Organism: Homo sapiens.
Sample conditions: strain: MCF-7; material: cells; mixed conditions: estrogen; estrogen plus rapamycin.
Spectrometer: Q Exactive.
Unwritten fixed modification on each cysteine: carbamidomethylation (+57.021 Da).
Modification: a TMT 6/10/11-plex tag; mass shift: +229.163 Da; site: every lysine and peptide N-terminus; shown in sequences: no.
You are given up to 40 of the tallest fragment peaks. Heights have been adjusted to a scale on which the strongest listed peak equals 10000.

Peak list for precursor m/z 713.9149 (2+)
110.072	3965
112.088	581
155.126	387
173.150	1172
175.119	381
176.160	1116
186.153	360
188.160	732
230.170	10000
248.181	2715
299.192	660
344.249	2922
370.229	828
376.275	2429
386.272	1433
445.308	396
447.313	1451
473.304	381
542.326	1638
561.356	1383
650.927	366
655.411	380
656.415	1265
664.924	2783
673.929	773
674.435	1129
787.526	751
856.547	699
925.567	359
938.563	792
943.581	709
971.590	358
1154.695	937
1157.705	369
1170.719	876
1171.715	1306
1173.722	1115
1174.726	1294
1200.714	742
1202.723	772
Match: RSS(+79.97)LLNAK
Posterior probability: 75%
Alternatives: RSS(+79.97)ILNAK, probability 25%
Measured neutral mass: 1425.815 Da
Matched peaks (top candidate):
110.072	3965 <n/a>
112.088	581 <immonium R-NH3>
155.126	387 <n/a>
173.150	1172 <n/a>
175.119	381 <n/a>
176.160	1116 <n/a>
186.153	360 <n/a>
188.160	732 <n/a>
230.170	10000 <whole tag>
248.181	2715 <n/a>
299.192	660 <n/a>
344.249	2922 <n/a>
370.229	828 <n/a>
376.275	2429 <y1>
386.272	1433 <b1>
445.308	396 <a2>
447.313	1451 <y2>
473.304	381 <b2>
542.326	1638 <b3-H3PO4>
561.356	1383 <y3>
650.927	366 <n/a>
655.411	380 <b4-H3PO4>
656.415	1265 <n/a>
664.924	2783 <precursor-H3PO4++>
673.929	773 <n/a>
674.435	1129 <y4>
787.526	751 <y5>
856.547	699 <y6-H3PO4>
925.567	359 <n/a>
938.563	792 <n/a>
943.581	709 <y7-H3PO4>
971.590	358 <n/a>
1154.695	937 <n/a>
1157.705	369 <n/a>
1170.719	876 <n/a>
1171.715	1306 <n/a>
1173.722	1115 <n/a>
1174.726	1294 <n/a>
1200.714	742 <n/a>
1202.723	772 <n/a>